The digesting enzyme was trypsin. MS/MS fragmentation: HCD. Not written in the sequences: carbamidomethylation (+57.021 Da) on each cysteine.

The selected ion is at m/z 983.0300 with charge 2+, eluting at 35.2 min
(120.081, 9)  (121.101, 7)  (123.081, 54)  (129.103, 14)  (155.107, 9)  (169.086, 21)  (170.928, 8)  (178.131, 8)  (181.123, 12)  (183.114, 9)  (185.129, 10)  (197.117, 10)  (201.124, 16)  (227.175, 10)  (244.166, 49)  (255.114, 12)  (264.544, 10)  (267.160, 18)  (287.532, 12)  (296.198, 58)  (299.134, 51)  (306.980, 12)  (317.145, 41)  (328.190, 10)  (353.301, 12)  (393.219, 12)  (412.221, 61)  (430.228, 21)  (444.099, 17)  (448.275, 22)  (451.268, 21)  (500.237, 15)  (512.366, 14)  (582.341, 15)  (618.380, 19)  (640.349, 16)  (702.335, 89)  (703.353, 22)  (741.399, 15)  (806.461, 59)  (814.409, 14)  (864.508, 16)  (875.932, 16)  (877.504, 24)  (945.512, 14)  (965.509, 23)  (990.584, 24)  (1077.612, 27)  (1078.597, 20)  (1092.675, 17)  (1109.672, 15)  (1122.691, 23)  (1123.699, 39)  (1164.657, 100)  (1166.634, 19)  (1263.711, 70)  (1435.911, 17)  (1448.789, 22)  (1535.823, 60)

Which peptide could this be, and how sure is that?
[+43.0058]-ATTLSNAVSSLASTGLSLTK (confidence 99%)

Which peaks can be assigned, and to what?
448.275 -> y4; 618.380 -> y6; 806.461 -> y8; 877.504 -> y9; 990.584 -> y10; 1077.612 -> y11; 1263.711 -> y13; 1448.789 -> y15; 1535.823 -> y16; 317.145 -> b3; 430.228 -> b4; 702.335 -> b7; 129.103 -> y1-H2O; 299.134 -> b3-H2O; 412.221 -> b4-H2O; 185.129 -> internal LA; 201.124 -> internal LS

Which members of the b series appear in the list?
b3, b4 and b7.

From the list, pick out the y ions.
y4, y6, y8, y9, y10, y11, y13, y15 and y16.

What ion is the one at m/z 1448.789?
The ion y15 accounts for m/z 1448.789: the last 15 residues (NAVSSLASTGLSLTK), charge 1+.